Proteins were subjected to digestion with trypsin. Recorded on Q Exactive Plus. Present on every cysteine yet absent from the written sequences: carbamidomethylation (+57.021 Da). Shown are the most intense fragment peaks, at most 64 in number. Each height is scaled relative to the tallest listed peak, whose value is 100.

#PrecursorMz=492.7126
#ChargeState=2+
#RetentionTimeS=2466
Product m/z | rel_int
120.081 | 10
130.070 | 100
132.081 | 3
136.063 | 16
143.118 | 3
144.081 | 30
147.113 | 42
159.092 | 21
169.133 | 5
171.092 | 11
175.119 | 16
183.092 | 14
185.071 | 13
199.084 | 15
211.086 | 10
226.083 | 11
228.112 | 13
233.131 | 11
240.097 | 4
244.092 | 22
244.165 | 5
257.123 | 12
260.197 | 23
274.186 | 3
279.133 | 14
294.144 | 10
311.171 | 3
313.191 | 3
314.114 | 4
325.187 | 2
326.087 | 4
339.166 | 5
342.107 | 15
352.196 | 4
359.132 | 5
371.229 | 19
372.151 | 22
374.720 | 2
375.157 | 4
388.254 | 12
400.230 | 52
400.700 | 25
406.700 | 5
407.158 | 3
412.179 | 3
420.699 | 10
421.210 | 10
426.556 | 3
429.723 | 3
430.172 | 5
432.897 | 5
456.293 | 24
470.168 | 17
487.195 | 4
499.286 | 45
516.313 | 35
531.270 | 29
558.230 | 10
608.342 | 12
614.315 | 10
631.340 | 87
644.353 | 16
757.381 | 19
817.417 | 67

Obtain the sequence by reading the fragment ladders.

Charge 2+ and m/z 492.7126 put the neutral mass of the precursor at 983.411 Da.

The y series is read from the C-terminus and starts from water plus a proton (19.018):
y1 147.113: +128.095 = K
y2 260.197: +113.084 = L/I
y3 388.254: +128.057 = Q
y4 516.313: +128.059 = Q
y5 631.340: +115.027 = D
y6 817.417: +186.077 = W
The gap from the last y ion to the whole peptide (MH+) is 167.00, which corresponds to S(+79.97)

The assignment is S[+79.9663]WDQQIK, and calculation gives its mass as 983.411 Da. These steps cannot tell L from I.

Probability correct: 0.99
Peak annotations: 147.113 (y1), 159.092 (immonium W), 260.197 (y2), 326.087 (a2), 371.229 (y3-NH3), 372.151 (int. DQQ), 388.254 (y3), 400.700 (y6-NH3 2+), 430.172 (int. WDQ), 499.286 (y4-NH3), 516.313 (y4), 558.230 (int. WDQQ), 614.315 (y5-NH3), 631.340 (y5), 817.417 (y6)